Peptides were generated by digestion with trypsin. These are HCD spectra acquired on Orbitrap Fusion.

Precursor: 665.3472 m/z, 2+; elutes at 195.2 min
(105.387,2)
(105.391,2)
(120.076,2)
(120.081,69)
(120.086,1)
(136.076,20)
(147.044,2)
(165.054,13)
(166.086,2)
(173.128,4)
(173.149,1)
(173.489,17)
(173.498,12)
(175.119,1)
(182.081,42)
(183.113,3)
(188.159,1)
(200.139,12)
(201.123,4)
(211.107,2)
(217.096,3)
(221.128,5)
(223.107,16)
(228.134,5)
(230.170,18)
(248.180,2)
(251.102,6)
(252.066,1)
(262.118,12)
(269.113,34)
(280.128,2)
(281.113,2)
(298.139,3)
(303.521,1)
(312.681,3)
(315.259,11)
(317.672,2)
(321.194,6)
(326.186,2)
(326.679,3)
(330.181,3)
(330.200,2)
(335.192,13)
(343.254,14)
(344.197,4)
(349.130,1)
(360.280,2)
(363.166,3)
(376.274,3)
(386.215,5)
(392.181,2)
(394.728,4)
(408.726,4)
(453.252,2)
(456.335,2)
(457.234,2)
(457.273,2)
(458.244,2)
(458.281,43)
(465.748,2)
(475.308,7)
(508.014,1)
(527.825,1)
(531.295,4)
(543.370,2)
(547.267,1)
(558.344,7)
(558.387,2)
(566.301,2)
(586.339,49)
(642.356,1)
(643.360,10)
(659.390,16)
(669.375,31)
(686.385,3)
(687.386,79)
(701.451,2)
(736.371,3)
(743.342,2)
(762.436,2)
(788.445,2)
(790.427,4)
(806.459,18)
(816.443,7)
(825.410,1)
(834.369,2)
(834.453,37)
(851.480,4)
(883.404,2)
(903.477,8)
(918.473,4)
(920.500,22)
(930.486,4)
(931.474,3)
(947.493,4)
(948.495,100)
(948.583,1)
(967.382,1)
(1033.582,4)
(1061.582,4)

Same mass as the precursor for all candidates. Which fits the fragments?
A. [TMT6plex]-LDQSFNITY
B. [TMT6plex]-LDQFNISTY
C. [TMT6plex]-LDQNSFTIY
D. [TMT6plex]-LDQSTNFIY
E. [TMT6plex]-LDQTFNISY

Answer: E, [TMT6plex]-LDQTFNISY.

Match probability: 0.99
Explained peaks: 948.495: b6+, 687.386: b4+, 120.081: imm. F, 586.339: b3+, 458.281: b2+, 182.081: y1+, 834.453: b5+, 269.113: y2+, 669.375: b4-H2O+, 920.500: a6+, 136.076: imm. Y, 230.170: cleaved tag, 806.459: a5+, 659.390: a4+, 343.254: b1+, 262.118: int(FN), 200.139: int(NI-CO), 315.259: a1+, 558.344: a3+, 816.443: b5-H2O+, 251.102: y2-H2O+, 228.134: int(NI), 1033.582: a7+, 201.123: int(IS), 930.486: b6-H2O+, 173.128: int(IS-CO), 1061.582: b7+, 183.113: int(IS-H2O), 931.474: b6-NH3+, 363.166: int(TFN)